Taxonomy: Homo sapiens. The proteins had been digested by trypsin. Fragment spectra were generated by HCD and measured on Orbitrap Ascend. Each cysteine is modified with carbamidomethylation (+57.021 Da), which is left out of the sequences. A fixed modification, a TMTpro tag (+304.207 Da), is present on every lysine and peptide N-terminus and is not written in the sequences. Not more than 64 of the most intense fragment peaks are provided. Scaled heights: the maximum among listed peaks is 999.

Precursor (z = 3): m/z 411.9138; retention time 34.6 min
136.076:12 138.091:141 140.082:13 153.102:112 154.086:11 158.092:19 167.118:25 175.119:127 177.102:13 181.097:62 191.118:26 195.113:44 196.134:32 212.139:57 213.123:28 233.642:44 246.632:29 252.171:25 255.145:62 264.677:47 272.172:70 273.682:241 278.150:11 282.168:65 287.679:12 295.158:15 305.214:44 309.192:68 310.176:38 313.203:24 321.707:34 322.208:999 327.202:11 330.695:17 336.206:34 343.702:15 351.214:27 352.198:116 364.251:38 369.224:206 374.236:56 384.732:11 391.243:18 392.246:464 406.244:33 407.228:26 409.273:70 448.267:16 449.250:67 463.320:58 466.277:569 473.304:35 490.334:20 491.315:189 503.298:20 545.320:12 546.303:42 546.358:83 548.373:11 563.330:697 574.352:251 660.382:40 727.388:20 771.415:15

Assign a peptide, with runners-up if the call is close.
SVT[Dehydrated]PPPPPR, 90%

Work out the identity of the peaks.
  175.119 y1
  272.172 y2
  369.224 y3
  466.277 y4
  233.642 y4^2
  563.330 y5
  282.168 y5^2
  660.382 y6
  330.695 y6^2
  392.246 b1
  491.315 b2
  574.352 b3
  158.092 y1-17
  255.145 y2-17
  351.214 y3-18
  352.198 y3-17
  448.267 y4-18
  449.250 y4-17
  546.303 y5-17
  473.304 b2-18
  364.251 a1
  463.320 a2
  546.358 a3
  153.102 internal T[Dehydrated]P-28
  167.118 internal PP-28
  181.097 internal T[Dehydrated]P
  195.113 internal PP
  278.150 internal T[Dehydrated]PP
  305.214 intact tag

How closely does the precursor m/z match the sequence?
Error in ppm: -0.5 (calculated m/z 411.9140).

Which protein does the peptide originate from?
Serine/threonine-protein kinase LATS1 (LATS1, O95835), residues 244 to 252.

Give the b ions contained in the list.
b1, b2 and b3.

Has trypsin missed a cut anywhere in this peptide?
No.